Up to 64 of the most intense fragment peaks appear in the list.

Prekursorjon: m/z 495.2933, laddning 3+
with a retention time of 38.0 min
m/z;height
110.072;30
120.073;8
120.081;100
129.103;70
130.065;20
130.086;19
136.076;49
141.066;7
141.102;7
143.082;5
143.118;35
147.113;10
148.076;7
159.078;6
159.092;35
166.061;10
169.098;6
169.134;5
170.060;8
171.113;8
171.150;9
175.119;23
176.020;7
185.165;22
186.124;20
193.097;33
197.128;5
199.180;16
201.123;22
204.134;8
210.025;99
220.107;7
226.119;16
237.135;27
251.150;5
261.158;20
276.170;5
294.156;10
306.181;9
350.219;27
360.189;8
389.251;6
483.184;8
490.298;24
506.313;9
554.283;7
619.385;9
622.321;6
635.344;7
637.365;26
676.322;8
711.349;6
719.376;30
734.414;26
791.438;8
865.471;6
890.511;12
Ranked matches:
- VHLVGIDIFTGK[Carbamidomethyl]K - 70%
Annotation:
110.07: imm(H)
120.08: imm(F)
129.10: y1-H2O
130.09: y1-NH3
147.11: y1
237.14: b2
350.22: b3
389.25: y3
490.30: y4
506.31: b5
619.39: b6
637.37: y5
734.41: b7
865.47: y7

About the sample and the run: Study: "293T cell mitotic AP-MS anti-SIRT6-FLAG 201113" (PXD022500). Derived from Homo sapiens. The sample: strain: HEK293T; material: cells; treatment: paclitaxel (mitotic arrest); time: mitosis; medium: DMEM with 10% fetal bovine serum; extract: anti-FLAG immunoprecipitation, in-gel digest. Proteins were cut into peptides with trypsin. Fragment spectra were generated by HCD and measured on Q Exactive HF.